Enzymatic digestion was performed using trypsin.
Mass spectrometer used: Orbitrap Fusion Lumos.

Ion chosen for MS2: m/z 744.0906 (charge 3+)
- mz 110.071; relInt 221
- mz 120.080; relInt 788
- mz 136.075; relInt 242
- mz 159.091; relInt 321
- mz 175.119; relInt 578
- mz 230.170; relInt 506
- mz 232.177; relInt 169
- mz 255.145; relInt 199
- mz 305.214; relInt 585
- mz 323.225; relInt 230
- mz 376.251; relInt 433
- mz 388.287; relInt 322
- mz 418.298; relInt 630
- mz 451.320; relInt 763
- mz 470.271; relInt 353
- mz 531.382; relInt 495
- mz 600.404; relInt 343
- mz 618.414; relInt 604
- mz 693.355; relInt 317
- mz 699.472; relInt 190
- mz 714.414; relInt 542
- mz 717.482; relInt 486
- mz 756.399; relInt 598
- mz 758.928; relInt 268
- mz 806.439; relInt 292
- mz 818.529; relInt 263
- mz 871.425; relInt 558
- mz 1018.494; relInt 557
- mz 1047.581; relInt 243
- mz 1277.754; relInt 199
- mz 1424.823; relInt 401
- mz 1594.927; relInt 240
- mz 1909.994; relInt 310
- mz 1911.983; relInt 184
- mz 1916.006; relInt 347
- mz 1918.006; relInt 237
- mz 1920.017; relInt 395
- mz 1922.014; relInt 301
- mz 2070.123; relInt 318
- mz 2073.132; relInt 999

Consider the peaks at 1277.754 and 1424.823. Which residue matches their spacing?
A residue mass of 147.068, that of phenylalanine (F), matches the observed gap of 147.069.

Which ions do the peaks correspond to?
imm F at 120.080, y1 at 175.119, cleaved tag at 305.214, b1 at 376.251, b4 at 693.355, y6 at 714.414, b8²⁺ at 758.928, b5 at 806.439, y8 at 1277.754, y9 at 1424.823, y11 at 1594.927

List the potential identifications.
[TMTpro]-AMEGIFMK[TMTpro]PSELLR
Certainty: almost certain

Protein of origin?
Stromal cell-derived factor 2 (Sdf2, Q9DCT5), residues 190 to 203.

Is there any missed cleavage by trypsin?
None present.

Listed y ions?
y1, y6, y8, y9 and y11.